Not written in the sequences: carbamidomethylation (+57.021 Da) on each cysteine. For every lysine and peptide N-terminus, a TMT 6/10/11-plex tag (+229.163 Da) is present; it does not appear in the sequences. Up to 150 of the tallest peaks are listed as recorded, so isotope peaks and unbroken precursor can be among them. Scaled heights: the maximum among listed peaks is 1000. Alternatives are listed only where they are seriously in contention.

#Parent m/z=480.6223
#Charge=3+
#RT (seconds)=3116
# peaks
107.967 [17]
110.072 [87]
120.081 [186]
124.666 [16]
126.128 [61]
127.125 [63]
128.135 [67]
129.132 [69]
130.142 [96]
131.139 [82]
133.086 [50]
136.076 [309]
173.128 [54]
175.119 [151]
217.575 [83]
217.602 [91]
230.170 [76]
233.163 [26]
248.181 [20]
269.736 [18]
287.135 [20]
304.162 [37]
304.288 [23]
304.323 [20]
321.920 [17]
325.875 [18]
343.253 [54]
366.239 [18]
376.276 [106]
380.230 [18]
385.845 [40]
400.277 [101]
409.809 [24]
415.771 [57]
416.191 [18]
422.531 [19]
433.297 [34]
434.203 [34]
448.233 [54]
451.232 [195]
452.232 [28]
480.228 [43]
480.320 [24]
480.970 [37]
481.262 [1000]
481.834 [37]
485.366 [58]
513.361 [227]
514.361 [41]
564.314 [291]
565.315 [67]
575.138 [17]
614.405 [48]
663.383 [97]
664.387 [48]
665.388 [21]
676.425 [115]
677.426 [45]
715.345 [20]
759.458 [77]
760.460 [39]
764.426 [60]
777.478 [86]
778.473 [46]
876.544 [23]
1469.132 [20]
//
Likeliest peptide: LGIYTVLFER
Confidence: 0.99
Other candidates: nothing close
Mods: only the fixed ones
Bond coverage: 9 of 9
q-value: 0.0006
Explained peaks:
120.081: immonium F
126.128: tag reporter
127.125: tag reporter
128.135: tag reporter
129.132: tag reporter
130.142: tag reporter
131.139: tag reporter
136.076: immonium Y
175.119: y1
230.170: whole tag
287.135: y2-NH3
304.162: y2
343.253: b1
400.277: b2
434.203: y3-NH3
451.232: y3
452.232: y3 isotope
485.366: a3
513.361: b3
514.361: b3 isotope
564.314: y4
565.315: y4 isotope
663.383: y5
664.387: y5 isotope
665.388: y5 2nd isotope
676.425: b4
677.426: b4 isotope
759.458: b5-H2O
760.460: b5-H2O isotope
764.426: y6
777.478: b5
876.544: b6

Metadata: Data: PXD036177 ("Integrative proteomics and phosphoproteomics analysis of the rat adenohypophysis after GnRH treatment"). Taxon: Rattus norvegicus. Sample conditions: material: adenohypophysis; multiplexed conditions: negative control and GnRH (gonadorelin) treated. Enzymatic digestion was performed using trypsin. Instrument used: Q Exactive HF. Fragmentation used: HCD.